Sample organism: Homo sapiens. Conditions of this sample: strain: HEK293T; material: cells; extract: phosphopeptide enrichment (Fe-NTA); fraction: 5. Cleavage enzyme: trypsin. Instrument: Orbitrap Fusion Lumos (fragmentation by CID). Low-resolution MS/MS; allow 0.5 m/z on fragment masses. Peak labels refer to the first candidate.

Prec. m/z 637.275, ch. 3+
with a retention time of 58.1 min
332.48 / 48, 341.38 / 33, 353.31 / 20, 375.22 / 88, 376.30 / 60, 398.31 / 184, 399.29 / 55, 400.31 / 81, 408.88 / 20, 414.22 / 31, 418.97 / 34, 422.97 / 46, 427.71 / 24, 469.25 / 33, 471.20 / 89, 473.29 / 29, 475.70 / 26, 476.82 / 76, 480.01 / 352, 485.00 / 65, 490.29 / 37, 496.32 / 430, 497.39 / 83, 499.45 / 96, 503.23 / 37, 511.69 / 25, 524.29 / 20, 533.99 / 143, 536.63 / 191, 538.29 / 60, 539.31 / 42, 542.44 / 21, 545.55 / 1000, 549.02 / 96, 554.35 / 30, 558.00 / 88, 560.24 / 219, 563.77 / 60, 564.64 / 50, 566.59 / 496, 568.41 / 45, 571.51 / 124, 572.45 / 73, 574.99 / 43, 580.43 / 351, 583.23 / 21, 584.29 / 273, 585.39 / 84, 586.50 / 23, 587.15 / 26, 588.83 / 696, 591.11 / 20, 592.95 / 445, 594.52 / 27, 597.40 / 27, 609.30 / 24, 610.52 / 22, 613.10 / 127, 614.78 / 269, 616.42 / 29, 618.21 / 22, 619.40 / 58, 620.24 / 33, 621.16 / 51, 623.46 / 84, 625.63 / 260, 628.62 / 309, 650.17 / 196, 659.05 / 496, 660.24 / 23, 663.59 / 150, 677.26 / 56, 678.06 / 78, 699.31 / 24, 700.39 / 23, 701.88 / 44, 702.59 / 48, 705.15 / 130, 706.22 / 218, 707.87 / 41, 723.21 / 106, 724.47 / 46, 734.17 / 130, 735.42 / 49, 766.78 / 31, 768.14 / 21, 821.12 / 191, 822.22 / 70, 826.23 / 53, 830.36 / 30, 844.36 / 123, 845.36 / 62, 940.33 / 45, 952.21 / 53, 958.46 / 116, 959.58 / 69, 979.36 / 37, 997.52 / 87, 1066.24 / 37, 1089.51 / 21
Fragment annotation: y4 at 496.32, y6 +S[Phospho]A at 734.17, y7 +S at 821.12, y8 +M at 952.21, y9 +N at 1066.24, y9(2+) at 533.99, b2 +[TMT6plex]-GL at 400.31, b4 +PS at 584.29, b6 +PY at 844.36, b7 +N at 958.46, b7(2+) at 480.01, b8 +M at 1089.51, b8(2+) at 545.55, b9(2+) +S at 588.83, y4-98 at 398.31, y7-98 at 723.21, b10-98(2+) at 623.46, b11-98(2+) at 659.05, y11(2+) or b10-18(2+) at 663.59, y4-98 13C at 399.29, b4 13C at 585.39, y7 13C at 822.22, b6 13C at 845.36, b7 13C at 959.58
Possible peptides:
1. [TMT6plex]-GLPSPYNMSS[Phospho]APGS[Phospho]R (prob. 0.90)
2. [TMT6plex]-GLPSPYNMS[Phospho]SAPGS[Phospho]R (prob. 0.05)
Theoretical neutral mass: 1908.8045 Da | Intensity explained: 45% | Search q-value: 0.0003 | Protein's organism: Homo sapiens | Residues whose order the peaks leave open: G1-L2, P3-S4, P5-Y6, S10-A11, P12-R15